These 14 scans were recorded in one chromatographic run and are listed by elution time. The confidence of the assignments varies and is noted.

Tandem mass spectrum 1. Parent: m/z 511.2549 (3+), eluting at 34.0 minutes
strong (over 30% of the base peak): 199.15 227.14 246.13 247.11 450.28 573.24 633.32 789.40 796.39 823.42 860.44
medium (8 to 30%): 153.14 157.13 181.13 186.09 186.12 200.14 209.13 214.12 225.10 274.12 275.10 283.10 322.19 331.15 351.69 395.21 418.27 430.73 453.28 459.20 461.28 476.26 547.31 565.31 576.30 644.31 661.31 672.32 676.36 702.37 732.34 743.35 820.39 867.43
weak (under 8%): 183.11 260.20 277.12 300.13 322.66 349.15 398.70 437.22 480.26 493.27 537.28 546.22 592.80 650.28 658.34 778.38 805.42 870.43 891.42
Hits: unassigned

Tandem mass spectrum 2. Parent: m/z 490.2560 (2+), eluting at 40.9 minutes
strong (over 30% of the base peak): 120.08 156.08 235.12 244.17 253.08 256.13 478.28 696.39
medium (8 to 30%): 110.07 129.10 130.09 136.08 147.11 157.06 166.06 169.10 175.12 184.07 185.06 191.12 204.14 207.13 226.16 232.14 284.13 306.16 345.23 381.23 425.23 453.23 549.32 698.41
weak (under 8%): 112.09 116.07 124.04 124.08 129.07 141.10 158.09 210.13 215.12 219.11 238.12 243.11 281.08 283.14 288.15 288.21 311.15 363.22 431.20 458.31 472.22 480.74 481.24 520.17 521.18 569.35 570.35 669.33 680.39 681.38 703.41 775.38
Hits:
- D[-18.0106]SVFAPHPK (55%)
- DS[-18.0106]VFAPHPK (30%)
Peak identities under the best match:
* 110.07 = imm. H
* 120.08 = imm. F
* 129.10 = y_1-H2O
* 130.09 = y_1-NH3
* 141.10 = internal AP-CO
* 147.11 = y_1
* 157.06 = a_2
* 169.10 = internal AP
* 185.06 = b_2
* 191.12 = internal FA-CO
* 207.13 = internal PH-CO
* 219.11 = internal FA
* 226.16 = y_2-H2O
* 235.12 = internal PH
* 244.17 = y_2
* 256.13 = a_3
* 284.13 = b_3
* 306.16 = internal APH
* 363.22 = y_3-H2O
* 381.23 = y_3
* 431.20 = b_4
* 453.23 = internal FAPH
* 478.28 = y_4
* 549.32 = y_5
* 696.39 = y_6

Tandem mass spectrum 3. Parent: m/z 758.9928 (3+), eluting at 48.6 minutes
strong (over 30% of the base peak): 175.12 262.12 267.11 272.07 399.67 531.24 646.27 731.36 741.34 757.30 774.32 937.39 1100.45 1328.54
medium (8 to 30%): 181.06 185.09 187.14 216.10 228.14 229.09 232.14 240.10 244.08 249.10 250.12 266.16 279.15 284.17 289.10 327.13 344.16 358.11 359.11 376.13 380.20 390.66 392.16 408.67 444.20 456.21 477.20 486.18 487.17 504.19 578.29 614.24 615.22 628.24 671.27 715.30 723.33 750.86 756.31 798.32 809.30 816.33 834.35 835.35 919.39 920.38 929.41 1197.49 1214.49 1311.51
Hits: unassigned

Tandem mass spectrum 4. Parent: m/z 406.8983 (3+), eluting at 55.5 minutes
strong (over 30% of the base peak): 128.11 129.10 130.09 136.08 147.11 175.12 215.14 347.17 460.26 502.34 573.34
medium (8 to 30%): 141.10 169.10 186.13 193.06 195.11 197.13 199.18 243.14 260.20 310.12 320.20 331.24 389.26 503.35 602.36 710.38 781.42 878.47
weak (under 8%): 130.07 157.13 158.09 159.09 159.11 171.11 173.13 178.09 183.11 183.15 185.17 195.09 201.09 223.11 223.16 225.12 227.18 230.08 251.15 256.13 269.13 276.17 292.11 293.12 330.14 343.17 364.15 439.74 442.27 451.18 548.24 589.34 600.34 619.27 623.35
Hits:
- [+42.0106]-LGKPASYEAIK (70%)
- LGK[+42.0106]PASYEAIK (15%)
Peak identities under the best match:
* 128.11 = a_1
* 129.10 = y_1-H2O
* 130.09 = y_1-NH3
* 136.08 = imm. Y
* 147.11 = y_1
* 171.11 = b_3^2
* 195.11 = b_2-H2O
* 256.13 = internal PAS
* 260.20 = y_2
* 331.24 = y_3
* 364.15 = internal YEA
* 439.74 = y_8^2
* 442.27 = y_4-H2O
* 451.18 = internal ASYE
* 548.24 = internal PASYE
* 623.35 = y_5
* 710.38 = y_6
* 781.42 = y_7
* 878.47 = y_8

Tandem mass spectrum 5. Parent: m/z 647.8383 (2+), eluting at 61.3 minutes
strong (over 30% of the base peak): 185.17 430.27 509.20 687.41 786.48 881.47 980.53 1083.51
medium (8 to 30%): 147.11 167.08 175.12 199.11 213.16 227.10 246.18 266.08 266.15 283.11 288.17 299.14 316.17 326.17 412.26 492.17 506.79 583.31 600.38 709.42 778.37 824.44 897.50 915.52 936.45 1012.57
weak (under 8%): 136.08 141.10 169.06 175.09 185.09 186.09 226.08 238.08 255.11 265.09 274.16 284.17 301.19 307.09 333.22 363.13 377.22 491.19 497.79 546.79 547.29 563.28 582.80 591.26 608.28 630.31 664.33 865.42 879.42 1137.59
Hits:
- GQN[-17.0265]PEVSGIPSVK (70%)
- GQ[-17.0265]NPEVSGIPSVK (5%)
Peak identities under the best match:
* 147.11 = y_1
* 167.08 = internal PS-H2O
* 169.06 = b_2-NH3
* 185.09 = internal PS
* 186.09 = b_2
* 199.11 = internal PE-CO
* 226.08 = internal QN[-17.0265]
* 227.10 = internal PE
* 246.18 = y_2
* 255.11 = a_3
* 265.09 = b_3-H2O
* 266.08 = b_3-NH3
* 283.11 = b_3
* 326.17 = internal PEV
* 333.22 = y_3
* 363.13 = b_4-NH3
* 412.26 = y_4-H2O
* 430.27 = y_4
* 491.19 = b_5-H2O
* 492.17 = b_5-NH3
* 497.79 = y_10-H2O^2
* 506.79 = y_10^2
* 509.20 = b_5
* 546.79 = y_11-NH3^2
* 547.29 = y_11-NH3^2 iso1
* 583.31 = internal PEVSGI
* 600.38 = y_6
* 608.28 = b_6
* 687.41 = y_7
* 786.48 = y_8
* 915.52 = y_9
* 1012.57 = y_10

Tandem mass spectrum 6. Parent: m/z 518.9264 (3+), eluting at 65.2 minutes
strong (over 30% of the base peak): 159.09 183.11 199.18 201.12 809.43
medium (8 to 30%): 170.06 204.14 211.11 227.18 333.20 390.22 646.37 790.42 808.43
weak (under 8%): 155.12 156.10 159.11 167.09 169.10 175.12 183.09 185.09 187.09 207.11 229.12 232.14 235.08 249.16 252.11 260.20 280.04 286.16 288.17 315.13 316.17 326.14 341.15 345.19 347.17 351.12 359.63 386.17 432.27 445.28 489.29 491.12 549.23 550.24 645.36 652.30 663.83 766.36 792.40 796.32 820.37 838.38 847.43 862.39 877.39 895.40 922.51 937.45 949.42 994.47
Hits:
- EVDINHGDSVVWK[+57.0215] (30%)
Peak identities:
* 159.09 = imm. W
* 201.12 = a_2
* 204.14 = y_1
* 211.11 = b_2-H2O
* 229.12 = b_2
* 326.14 = b_3-H2O
* 390.22 = y_2
* 489.29 = y_3
* 663.83 = y_11^2
* 790.42 = y_6
* 847.43 = y_7
* 949.42 = b_9-H2O

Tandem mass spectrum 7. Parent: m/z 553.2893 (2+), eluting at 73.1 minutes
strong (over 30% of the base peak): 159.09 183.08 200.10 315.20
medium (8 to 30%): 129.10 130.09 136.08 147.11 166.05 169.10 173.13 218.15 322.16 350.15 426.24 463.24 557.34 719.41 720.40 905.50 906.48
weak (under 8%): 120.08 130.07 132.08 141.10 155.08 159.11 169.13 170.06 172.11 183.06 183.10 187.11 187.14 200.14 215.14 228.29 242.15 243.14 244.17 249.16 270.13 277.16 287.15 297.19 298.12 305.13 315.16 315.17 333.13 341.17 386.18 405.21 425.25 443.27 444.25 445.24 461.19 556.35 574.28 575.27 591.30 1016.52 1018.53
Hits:
- AQWYLQ[+0.9840]PAK (80%)
Peak identities:
* 129.10 = y_1-H2O
* 130.09 = y_1-NH3
* 136.08 = imm. Y
* 141.10 = internal PA-CO
* 147.11 = y_1
* 159.09 = imm. W
* 169.10 = internal PA
* 172.11 = a_2
* 183.08 = b_2-NH3
* 200.10 = b_2
* 200.14 = y_2-H2O
* 215.14 = internal LQ[+0.9840]-CO
* 218.15 = y_2
* 243.14 = internal LQ[+0.9840]
* 249.16 = internal YL-CO
* 277.16 = internal YL
* 297.19 = y_3-H2O
* 315.20 = y_3
* 322.16 = internal WY-CO
* 350.15 = internal WY
* 386.18 = b_3
* 426.24 = y_4-H2O
* 444.25 = y_4
* 463.24 = internal WYL
* 557.34 = y_5
* 591.30 = internal QWYL
* 720.40 = y_6
* 906.48 = y_7

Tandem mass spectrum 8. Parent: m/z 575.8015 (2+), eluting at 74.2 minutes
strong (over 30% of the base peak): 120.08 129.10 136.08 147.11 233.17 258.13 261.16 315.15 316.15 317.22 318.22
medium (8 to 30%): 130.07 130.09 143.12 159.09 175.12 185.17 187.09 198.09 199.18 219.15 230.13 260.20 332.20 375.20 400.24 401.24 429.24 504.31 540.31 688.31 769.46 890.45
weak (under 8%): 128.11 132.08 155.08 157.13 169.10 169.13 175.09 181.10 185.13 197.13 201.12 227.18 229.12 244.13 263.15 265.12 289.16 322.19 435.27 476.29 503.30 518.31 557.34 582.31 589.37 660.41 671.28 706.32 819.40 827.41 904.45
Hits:
- FIALW[+15.9949]ENNK (70%)
Peak identities:
* 120.08 = imm. F
* 129.10 = y_1-H2O
* 130.09 = y_1-NH3
* 147.11 = y_1
* 159.09 = imm. W
* 233.17 = a_2
* 244.13 = y_2-NH3
* 261.16 = b_2
* 332.20 = b_3
* 375.20 = y_3
* 688.31 = y_5-H2O
* 706.32 = y_5
* 819.40 = y_6
* 890.45 = b_7

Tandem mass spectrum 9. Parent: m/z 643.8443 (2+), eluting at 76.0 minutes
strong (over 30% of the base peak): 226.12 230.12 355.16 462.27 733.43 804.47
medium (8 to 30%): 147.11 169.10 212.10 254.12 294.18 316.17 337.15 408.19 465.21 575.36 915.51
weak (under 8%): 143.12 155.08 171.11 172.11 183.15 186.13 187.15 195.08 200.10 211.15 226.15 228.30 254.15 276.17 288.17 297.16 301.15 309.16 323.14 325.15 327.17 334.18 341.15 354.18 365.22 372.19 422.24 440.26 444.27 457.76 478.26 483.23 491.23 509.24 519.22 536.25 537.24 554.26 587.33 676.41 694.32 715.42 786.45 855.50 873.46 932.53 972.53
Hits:
- D[-18.0106]GVTQAGTLPAFK (80%)
- DGVT[-18.0106]QAGTLPAFK (5%)
Peak identities under the best match:
* 147.11 = y_1
* 169.10 = internal PA
* 172.11 = internal QA-CO
* 183.15 = internal LP-CO
* 200.10 = internal QA
* 211.15 = internal LP
* 212.10 = internal TQ-H2O
* 226.12 = a_3
* 230.12 = internal TQ
* 254.12 = b_3
* 276.17 = y_2-H2O
* 294.18 = y_2
* 301.15 = internal TQA
* 316.17 = internal PAF
* 327.17 = a_4
* 337.15 = b_4-H2O
* 355.16 = b_4
* 365.22 = y_3
* 444.27 = y_4-H2O
* 457.76 = y_9-H2O^2
* 462.27 = y_4
* 465.21 = b_5-H2O
* 483.23 = b_5
* 536.25 = b_6-H2O
* 537.24 = b_6-NH3
* 554.26 = b_6
* 575.36 = y_5
* 676.41 = y_6
* 694.32 = b_8-H2O
* 715.42 = y_7-H2O
* 733.43 = y_7
* 786.45 = y_8-H2O
* 804.47 = y_8
* 915.51 = y_9-NH3
* 932.53 = y_9

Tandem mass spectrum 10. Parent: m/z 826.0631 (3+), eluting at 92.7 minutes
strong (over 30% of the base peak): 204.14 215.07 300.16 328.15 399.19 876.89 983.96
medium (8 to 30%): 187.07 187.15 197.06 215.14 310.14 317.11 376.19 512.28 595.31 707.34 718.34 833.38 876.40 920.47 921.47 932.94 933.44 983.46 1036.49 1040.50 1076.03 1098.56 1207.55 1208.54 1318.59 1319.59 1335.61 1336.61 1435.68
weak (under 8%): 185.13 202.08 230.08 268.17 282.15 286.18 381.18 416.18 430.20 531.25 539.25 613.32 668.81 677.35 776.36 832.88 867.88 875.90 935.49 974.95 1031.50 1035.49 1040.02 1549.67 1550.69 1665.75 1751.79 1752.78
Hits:
- [+42.0106]-DGLALTLSNDVQGDDGRPAYGDGK (85%)
Peak identities:
* 185.13 = internal LA
* 187.07 = a_2
* 187.15 = internal LT-CO
* 197.06 = b_2-H2O
* 202.08 = internal SN
* 204.14 = y_2
* 215.07 = b_2
* 215.14 = internal LT
* 230.08 = internal ND
* 268.17 = internal ALT-H2O
* 286.18 = internal ALT
* 300.16 = a_3
* 310.14 = b_3-H2O
* 317.11 = internal SND
* 328.15 = b_3
* 376.19 = y_4
* 381.18 = b_4-H2O
* 399.19 = b_4
* 430.20 = internal LSND
* 512.28 = b_5
* 539.25 = y_5
* 595.31 = b_6-H2O
* 613.32 = b_6
* 707.34 = y_7
* 875.90 = y_17^2
* 920.47 = y_9
* 1035.49 = y_10
* 1207.55 = y_12
* 1318.59 = y_13-NH3
* 1319.59 = y_13-NH3 iso1
* 1335.61 = y_13

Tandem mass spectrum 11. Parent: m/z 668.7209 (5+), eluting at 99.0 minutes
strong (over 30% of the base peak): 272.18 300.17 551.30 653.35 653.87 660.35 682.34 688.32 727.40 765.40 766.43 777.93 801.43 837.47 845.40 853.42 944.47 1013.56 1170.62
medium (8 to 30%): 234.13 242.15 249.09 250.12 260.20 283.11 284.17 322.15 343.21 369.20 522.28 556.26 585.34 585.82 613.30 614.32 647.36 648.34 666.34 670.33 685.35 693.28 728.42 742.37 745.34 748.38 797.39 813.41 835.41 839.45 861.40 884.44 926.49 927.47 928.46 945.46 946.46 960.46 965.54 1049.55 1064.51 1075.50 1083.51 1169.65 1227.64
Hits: not identified

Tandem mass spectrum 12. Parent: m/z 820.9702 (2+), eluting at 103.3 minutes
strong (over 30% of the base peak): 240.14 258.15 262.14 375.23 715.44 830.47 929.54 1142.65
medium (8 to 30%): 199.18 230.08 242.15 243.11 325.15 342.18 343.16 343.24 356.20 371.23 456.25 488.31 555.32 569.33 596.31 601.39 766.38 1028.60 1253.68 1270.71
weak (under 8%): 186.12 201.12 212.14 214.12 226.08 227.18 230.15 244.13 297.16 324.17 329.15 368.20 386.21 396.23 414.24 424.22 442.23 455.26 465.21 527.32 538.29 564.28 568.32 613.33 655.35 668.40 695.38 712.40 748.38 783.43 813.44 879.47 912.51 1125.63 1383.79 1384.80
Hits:
- GSIIQNVVN[+0.9840]NLIIDK (95%)
- GSIIQNVVNN[+0.9840]LIIDK (5%)
Peak identities under the best match:
* 186.12 = internal NV-CO
* 199.18 = internal II-CO
* 201.12 = internal SI
* 214.12 = internal NV
* 227.18 = internal II
* 230.08 = internal N[+0.9840]N
* 230.15 = a_3
* 240.14 = b_3-H2O
* 242.15 = internal IQ
* 243.11 = internal QN
* 244.13 = y_2-H2O
* 258.15 = b_3
* 262.14 = y_2
* 329.15 = internal VN[+0.9840]N
* 342.18 = internal QNV
* 343.16 = internal N[+0.9840]NL
* 343.24 = a_4
* 356.20 = internal IQN
* 371.23 = b_4
* 375.23 = y_3
* 442.23 = internal VN[+0.9840]NL
* 455.26 = internal IQNV
* 456.25 = internal N[+0.9840]NLI
* 488.31 = y_4
* 596.31 = b_6-NH3
* 601.39 = y_5
* 613.33 = b_6
* 695.38 = b_7-NH3
* 712.40 = b_7
* 715.44 = y_6
* 813.44 = y_7-NH3
* 830.47 = y_7
* 912.51 = y_8-NH3
* 929.54 = y_8
* 1028.60 = y_9
* 1125.63 = y_10-NH3
* 1142.65 = y_10
* 1253.68 = y_11-NH3
* 1270.71 = y_11
* 1383.79 = y_12
* 1384.80 = y_12 iso1

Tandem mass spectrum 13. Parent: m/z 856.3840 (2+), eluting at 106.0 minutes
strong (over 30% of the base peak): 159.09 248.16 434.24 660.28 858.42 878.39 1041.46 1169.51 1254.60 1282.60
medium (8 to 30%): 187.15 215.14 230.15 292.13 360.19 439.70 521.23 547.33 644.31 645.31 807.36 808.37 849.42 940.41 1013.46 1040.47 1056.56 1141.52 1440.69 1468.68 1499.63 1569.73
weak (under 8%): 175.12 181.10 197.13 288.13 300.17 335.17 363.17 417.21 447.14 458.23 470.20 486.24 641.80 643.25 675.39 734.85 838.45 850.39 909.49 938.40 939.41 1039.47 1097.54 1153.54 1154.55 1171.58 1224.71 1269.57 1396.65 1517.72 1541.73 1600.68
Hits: unassigned

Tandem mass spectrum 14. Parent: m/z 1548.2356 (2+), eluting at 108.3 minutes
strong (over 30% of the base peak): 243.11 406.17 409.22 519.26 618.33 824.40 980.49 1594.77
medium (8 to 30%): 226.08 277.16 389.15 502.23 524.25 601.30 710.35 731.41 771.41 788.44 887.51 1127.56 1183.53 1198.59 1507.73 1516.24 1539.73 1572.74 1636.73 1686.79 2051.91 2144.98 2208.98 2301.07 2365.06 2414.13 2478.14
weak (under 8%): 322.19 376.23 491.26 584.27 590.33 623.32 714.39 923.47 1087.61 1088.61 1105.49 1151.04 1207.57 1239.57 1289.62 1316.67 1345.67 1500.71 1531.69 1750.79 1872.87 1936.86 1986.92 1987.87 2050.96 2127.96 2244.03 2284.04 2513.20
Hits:
- NQYLVLGVGTNWNGD[-18.0106]HM[+15.9949]AFGVNSVDSFR (80%)
- NQYLVLGVGTNWNGD[-18.0106]H[+15.9949]MAFGVNSVDSFR (5%)
Peak identities under the best match:
* 226.08 = b_2-NH3
* 243.11 = b_2
* 277.16 = internal YL
* 322.19 = y_2
* 376.23 = internal YLV
* 389.15 = b_3-NH3
* 406.17 = b_3
* 409.22 = y_3
* 491.26 = a_4
* 502.23 = b_4-NH3
* 519.26 = b_4
* 524.25 = y_4
* 590.33 = a_5
* 601.30 = b_5-NH3
* 618.33 = b_5
* 623.32 = y_5
* 710.35 = y_6
* 714.39 = b_6-NH3
* 731.41 = b_6
* 771.41 = b_7-NH3
* 788.44 = b_7
* 824.40 = y_7
* 887.51 = b_8
* 923.47 = y_8
* 980.49 = y_9
* 1127.56 = y_10
* 1198.59 = y_11
* 1207.57 = y_23-CH4SO^2
* 1239.57 = y_23^2
* 1516.24 = prec-CH4SO^2
* 1539.73 = prec-NH3^2
* 1572.74 = y_15-CH4SO
* 1636.73 = y_15
* 1936.86 = y_17
* 2144.98 = y_20-CH4SO
* 2208.98 = y_20
* 2244.03 = y_21-CH4SO
* 2301.07 = y_22-CH4SO
* 2365.06 = y_22
* 2414.13 = y_23-CH4SO
* 2478.14 = y_23
* 2513.20 = y_24-CH4SO

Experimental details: The origin of the sample is Bombyx mori. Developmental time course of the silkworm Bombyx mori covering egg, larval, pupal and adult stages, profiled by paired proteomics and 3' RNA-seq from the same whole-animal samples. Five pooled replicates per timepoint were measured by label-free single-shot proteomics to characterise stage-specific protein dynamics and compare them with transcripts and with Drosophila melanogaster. Sample conditions: material: whole animal; time: egg, freshly laid (white); stage: egg. Peptides were produced with trypsin as the protease. Setup: Orbitrap Exploris 480, HCD.